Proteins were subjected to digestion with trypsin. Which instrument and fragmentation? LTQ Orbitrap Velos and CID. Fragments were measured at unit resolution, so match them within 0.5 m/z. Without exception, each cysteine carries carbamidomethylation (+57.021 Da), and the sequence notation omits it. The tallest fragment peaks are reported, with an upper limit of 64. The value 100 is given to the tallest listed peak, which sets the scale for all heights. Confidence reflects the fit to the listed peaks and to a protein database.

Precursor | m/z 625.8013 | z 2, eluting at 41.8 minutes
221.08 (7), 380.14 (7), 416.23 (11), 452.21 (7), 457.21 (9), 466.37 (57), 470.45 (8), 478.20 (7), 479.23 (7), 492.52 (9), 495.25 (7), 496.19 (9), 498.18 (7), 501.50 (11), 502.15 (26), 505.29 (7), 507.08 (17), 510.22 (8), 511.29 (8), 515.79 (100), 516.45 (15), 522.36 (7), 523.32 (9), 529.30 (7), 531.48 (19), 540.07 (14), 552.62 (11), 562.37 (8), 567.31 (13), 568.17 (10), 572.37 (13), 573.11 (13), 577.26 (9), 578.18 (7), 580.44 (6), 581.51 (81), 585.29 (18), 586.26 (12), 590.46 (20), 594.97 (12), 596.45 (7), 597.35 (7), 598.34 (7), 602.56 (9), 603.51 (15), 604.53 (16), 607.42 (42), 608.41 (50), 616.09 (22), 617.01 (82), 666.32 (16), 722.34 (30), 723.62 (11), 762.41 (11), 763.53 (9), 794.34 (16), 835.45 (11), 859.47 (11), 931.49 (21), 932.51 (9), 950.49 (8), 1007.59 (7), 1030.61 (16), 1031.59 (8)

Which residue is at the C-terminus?
A, alanine.

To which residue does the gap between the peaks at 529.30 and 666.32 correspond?
A gap of 137.02 fits histidine (H), residue mass 137.06.

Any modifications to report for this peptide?
No reportable modification.

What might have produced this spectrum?
ATQDIHGAHVMA [near certain, 99%]

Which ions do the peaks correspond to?
221.08,y2
416.23,b4
457.21,y4
466.37,b9++
510.22,y5-H2O
511.29,b5-H2O
515.79,b10++
529.30,b5
567.31,y6-H2O
581.51,b11++ or y11-H2O++
585.29,y6
590.46,y11++
617.01,prec-H2O++
666.32,b6
722.34,y7
794.34,b8
835.45,y8
931.49,b9
932.51,b9 isotope
950.49,y9
1030.61,b10
1031.59,b10 isotope

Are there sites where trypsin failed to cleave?
It has none.

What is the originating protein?
Aconitate hydratase (acnA, Q1DCK3), residues 672 to 683.